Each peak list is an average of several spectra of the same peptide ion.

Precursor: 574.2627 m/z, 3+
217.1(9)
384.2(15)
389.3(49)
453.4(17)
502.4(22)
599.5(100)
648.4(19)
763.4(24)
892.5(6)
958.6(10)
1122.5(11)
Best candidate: TYHM[+15.9949]VDEDDPILEK
Assignment confidence: fairly confident
Mods: oxidation on M4
Formula: C74H113N17O28S
Bond coverage: 6 of 13
Ions assigned: 384.2 [b3-H2O]; 389.3 [y3]; 502.4 [y4]; 599.5 [y5]; 648.4 [b5]; 763.4 [b6]; 892.5 [b7]; 958.6 [y8]; 1122.5 [b9]

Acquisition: Sample from Zea mays. MS/MS fragmentation: HCD. Low-resolution MS/MS; allow 0.5 m/z on fragment masses.